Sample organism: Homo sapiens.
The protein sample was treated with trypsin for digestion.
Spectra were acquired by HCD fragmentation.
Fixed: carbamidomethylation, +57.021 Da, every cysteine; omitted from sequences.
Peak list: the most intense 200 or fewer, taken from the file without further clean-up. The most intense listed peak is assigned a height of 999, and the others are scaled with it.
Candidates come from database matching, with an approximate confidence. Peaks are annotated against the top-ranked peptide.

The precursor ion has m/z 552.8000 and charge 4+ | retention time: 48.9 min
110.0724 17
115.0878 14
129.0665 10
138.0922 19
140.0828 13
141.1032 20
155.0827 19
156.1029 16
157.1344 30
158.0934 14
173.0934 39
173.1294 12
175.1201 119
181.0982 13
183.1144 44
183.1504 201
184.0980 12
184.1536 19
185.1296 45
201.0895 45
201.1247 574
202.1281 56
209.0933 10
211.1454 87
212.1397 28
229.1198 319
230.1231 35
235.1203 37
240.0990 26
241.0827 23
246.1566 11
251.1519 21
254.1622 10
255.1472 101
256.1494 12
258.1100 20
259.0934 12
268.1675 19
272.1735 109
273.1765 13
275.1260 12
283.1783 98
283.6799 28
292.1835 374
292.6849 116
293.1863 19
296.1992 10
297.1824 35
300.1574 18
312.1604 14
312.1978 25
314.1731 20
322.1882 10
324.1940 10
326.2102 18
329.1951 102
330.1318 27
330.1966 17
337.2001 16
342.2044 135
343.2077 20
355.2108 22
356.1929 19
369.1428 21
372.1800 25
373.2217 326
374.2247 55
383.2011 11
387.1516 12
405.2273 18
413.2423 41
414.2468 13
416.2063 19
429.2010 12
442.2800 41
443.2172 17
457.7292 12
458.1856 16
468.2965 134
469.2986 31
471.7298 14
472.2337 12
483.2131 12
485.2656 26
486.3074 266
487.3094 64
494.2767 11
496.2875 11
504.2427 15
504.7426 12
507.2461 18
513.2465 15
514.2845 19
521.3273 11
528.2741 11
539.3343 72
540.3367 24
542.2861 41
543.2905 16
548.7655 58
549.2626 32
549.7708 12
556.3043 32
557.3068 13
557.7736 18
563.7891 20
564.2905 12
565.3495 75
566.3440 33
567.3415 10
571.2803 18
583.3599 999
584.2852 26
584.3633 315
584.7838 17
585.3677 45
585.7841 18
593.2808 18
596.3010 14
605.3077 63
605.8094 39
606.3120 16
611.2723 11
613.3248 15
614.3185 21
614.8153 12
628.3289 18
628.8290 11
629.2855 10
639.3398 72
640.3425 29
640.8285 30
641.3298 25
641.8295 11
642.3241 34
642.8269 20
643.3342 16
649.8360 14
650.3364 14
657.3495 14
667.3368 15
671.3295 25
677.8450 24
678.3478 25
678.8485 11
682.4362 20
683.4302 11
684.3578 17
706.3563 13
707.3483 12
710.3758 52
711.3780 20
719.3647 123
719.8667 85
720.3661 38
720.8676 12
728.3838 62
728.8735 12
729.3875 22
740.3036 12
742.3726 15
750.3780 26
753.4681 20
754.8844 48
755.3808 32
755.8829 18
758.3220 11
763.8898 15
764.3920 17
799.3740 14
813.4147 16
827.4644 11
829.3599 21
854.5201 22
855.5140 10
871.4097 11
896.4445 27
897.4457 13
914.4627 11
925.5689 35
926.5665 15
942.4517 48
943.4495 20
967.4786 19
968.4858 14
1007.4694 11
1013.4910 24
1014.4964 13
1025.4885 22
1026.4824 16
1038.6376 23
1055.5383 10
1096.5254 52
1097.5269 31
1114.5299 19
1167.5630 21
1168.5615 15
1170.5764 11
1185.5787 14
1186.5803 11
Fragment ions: y1 +R 175.1201, y2 +P 272.1735, y3 +T 373.2217, y4 +L 486.3074, y5 +P 583.3599, y5++ 292.1835, y7 +AV 753.4681, y8 +T 854.5201, y10 +LA 1038.6376, y15+++ 556.3043, b2 +DL 229.1198, b3 +L 342.2044, b4 +A 413.2423, b5 +E 542.2861, b6 +Q[Deamidated] 671.3295, b8 +QP 896.4445, b10++ +HH 585.7841, b11++ +L 642.3241, b12++ +A 677.8450, b14++ +TA 763.8898, y1-NH3 158.0934, y2-H2O 254.1622, y2-NH3 255.1472, y3-H2O 355.2108, y3-NH3 356.1929, y4-H2O 468.2965, y5-H2O 565.3495, y5-H2O++ 283.1783, b3-H2O 324.1940, b13-H2O++ 719.3647, b14-H2O++ 754.8844, a2 201.1247, a6 643.3342, internal AT-H2O 155.0827, internal LA-CO 157.1344, internal AT 173.0934, internal PL-CO 183.1504, internal LA 185.1296, internal AE 201.0895, internal PL 211.1454, internal PH 235.1203, internal EQ[Deamidated]-H2O 241.0827, internal HL 251.1519, internal Q[Deamidated]Q 258.1100, internal EQ[Deamidated] 259.0934, internal AVP 268.1675, internal HH 275.1260, internal LAE 314.1731, internal HLA 322.1882, internal AEQ[Deamidated] 330.1318, internal EQ[Deamidated]Q-H2O 369.1428, internal PHH 372.1800, internal EQ[Deamidated]Q 387.1516, internal LAEQ[Deamidated] 443.2172, internal PHHL 485.2656, internal PHHLAT 657.3495, Imm-H 110.0724, internal PL-CO iso1 184.1536, a2 iso1 202.1281, b2 iso1 230.1231, y2-NH3 iso1 256.1494, y2 iso1 273.1765, y5-H2O++ iso1 283.6799, y5++ iso1 292.6849, y5++ iso2 293.1863, b3 iso1 343.2077, y3 iso1 374.2247, b4 iso1 414.2468, y4-H2O iso1 469.2986, y4 iso1 487.3094, b5 iso1 543.2905, y5 iso1 584.3633, y5 iso2 585.3677, b11++ iso1 642.8269, b12++ iso1 678.3478, b12++ iso2 678.8485, b13-H2O++ iso1 719.8667, b13-H2O++ iso2 720.3661, b13-H2O++ iso3 720.8676, b14-H2O++ iso1 755.3808, b14-H2O++ iso2 755.8829, b14++ iso1 764.3920, b8 iso1 897.4457
Top candidate: DLLAEQ[Deamidated]QPHHLATAVPLTPR
ID confidence: probable
Close rivals: DLLAEQQ[Deamidated]PHHLATAVPLTPR, outside chance
These differ only in where the modification sits.
Chemical formula: C98H158N28O30 | Source protein: Endonuclease/exonuclease/phosphatase family domain-containing protein 1 (EEPD1, Q7L9B9) | Protein's organism: Homo sapiens | Precursor neutral mass: 2207.171 Da